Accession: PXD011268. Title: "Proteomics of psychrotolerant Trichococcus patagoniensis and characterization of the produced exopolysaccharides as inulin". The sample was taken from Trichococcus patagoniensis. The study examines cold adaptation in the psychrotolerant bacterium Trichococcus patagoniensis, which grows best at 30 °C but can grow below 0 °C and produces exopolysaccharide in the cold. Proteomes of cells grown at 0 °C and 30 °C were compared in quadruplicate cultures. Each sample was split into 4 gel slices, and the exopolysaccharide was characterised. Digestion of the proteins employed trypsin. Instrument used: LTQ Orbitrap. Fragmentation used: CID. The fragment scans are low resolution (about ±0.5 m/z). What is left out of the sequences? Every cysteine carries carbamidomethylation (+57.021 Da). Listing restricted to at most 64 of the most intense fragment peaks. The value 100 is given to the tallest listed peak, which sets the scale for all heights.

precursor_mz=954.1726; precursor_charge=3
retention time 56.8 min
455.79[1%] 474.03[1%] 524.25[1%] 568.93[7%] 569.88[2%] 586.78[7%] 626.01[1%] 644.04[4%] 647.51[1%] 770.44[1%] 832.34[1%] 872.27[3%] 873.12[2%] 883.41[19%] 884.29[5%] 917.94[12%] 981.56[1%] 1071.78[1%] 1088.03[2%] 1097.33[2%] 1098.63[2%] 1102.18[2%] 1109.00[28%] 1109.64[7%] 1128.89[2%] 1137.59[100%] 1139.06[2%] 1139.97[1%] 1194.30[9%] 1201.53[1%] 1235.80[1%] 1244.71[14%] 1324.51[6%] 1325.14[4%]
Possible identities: {"IVCTIGPASESVETLVKLMNAGMNVAR": "90%"}
Monoisotopic mass: 2859.4657 Da
Precursor mass error: +10.6 ppm
Source protein: Pyruvate kinase (C8U37_10753, A0A2T5ILI6)
Organism: Trichococcus patagoniensis
Neutral mass: 2859.496 Da
Peak assignments: 883.41 is y25³⁺, 1109.00 is y21²⁺, 1137.59 is y22²⁺, 1194.30 is y23²⁺, 1244.71 is y24²⁺, 1324.51 is y25²⁺